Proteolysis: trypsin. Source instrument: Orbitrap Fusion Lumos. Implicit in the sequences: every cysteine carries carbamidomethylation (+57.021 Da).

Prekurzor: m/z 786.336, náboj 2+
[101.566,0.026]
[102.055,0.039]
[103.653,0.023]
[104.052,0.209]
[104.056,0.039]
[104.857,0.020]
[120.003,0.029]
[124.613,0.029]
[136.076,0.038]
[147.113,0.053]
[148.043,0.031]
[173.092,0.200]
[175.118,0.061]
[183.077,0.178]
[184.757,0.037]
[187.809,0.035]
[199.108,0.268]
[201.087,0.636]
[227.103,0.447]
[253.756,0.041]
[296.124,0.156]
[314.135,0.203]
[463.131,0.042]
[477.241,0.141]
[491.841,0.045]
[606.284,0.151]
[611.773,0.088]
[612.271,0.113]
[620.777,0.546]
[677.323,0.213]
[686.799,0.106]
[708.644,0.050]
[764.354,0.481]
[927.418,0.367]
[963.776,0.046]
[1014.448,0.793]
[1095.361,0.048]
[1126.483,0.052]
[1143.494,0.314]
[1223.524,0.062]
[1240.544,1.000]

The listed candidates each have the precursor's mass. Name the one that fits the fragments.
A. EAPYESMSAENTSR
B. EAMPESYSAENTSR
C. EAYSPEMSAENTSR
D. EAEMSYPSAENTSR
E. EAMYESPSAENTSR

Answer: B

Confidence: 99%
Peaks accounted for: 102.06 is a1, 104.05 is immonium M, 136.08 is immonium Y, 173.09 is a2, 175.12 is y1, 183.08 is b2-18, 199.11 is int. PE-28, 201.09 is b2, 227.10 is int. PE, 296.12 is int. PES-18, 314.14 is int. PES, 477.24 is y4, 606.28 is y5, 611.77 is y11-18^2, 612.27 is y11-18^2 M+1, 620.78 is y11^2, 677.32 is y6, 764.35 is y7, 927.42 is y8, 1014.45 is y9, 1143.49 is y10, 1223.52 is y11-17, 1240.54 is y11